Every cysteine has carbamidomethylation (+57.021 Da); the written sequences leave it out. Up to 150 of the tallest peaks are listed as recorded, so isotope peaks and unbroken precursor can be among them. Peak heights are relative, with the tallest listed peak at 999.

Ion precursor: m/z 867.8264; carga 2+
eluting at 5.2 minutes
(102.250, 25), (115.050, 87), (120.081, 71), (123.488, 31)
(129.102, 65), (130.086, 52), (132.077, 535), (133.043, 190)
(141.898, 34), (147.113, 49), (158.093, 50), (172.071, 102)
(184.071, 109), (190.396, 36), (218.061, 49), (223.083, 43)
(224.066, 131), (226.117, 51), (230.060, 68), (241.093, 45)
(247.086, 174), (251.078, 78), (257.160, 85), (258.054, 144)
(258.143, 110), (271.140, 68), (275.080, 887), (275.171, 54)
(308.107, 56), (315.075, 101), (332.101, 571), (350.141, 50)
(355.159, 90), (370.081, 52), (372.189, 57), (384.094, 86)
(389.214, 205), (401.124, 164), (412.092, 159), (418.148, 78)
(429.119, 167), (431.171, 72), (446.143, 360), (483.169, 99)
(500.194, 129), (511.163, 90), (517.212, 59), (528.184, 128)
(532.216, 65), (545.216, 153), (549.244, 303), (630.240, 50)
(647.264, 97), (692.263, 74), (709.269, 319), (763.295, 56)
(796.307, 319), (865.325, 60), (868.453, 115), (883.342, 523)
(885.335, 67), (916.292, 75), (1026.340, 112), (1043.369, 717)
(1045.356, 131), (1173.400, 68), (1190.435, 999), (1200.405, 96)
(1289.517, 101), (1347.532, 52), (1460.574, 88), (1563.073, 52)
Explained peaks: 147.113: y1 +K, 275.171: y2 +Q, 389.214: y3 +N, 549.244: y4 +C, 709.269: y5 +C, 796.307: y6 +S, 883.342: y7 +S, 1043.369: y8 +C, 1190.435: y9 +F, 1289.517: y10 +V, 1460.574: y12 +GN, 275.080: b2 +NC, 332.101: b3 +G, 446.143: b4 +N, 545.216: b5 +V, 129.102: y1-H2O, 130.086: y1-NH3, 257.160: y2-H2O, 258.143: y2-NH3, 372.189: y3-NH3, 532.216: y4-NH3, 865.325: y7-H2O, 1026.340: y8-NH3, 1173.400: y9-NH3, 258.054: b2-NH3, 315.075: b3-NH3, 429.119: b4-NH3, 528.184: b5-NH3, 247.086: a2, 418.148: a4, 172.071: internal-GN, 218.061: internal-CG, 271.140: internal-GNV, 308.107: internal-FC, 431.171: internal-CGNV, 120.081: imm F, 133.043: imm C(cam)
Suggested sequence: NCGNVFCSSCCNQK
Match probability: 99%
Modified residues: only the fixed ones
Precursor error: +0.2 ppm
Matched intensity: 71%
Backbone bonds with an ion: 12 of 13
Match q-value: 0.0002
Residues whose order the peaks leave open: N1-C2

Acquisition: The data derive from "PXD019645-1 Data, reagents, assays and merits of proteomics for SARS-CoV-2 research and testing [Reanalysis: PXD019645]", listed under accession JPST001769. Proteins were proteolysed with trypsin. Instrument | Orbitrap Fusion Lumos.